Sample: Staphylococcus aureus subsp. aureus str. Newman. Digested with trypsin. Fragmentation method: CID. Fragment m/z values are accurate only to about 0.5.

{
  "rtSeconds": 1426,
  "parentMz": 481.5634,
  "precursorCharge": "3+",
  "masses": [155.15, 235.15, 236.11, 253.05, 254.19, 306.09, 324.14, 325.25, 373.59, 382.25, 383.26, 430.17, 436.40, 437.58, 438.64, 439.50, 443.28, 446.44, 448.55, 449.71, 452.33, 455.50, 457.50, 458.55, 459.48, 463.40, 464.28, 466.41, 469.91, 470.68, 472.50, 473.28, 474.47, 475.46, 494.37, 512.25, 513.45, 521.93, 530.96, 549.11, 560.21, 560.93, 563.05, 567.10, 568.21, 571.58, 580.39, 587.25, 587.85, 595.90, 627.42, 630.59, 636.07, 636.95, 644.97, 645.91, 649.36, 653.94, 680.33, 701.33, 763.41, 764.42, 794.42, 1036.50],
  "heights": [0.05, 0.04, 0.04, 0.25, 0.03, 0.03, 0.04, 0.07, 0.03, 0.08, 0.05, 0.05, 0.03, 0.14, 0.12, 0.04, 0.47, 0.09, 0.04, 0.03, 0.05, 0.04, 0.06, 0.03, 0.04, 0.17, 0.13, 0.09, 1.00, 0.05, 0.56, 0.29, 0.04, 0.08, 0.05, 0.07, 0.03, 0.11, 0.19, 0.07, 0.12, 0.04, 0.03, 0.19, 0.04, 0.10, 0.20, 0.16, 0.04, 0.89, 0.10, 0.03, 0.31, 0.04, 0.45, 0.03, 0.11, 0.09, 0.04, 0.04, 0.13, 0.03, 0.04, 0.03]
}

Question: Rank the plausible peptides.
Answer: DHANELNHEVEK[Label:13C(6)15N(2)] (prob. 0.99)

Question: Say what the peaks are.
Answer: y1 (155.15); b2-18 (235.15); b2 (253.05); b3-18 (306.09); b3 (324.14); y5^2 (325.25); y6^2 (382.25); y11^3 (443.28); b8^2 (466.41); y4 (512.25); b9-18^2 (521.93); b9^2 (530.96); y9^2 (560.21); b5 (567.10); b5 13C (568.21); b10^2 (580.39); y10^2 (595.90); b11-18^2 (636.07); b11^2 (644.97); y5 (649.36); b6 (680.33); y6 (763.41); y6 13C (764.42); b7 (794.42)

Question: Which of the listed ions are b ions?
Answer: b2, b3, b5, b6, b7, b8, b9, b10 and b11.

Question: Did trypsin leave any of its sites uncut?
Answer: No missed cleavages.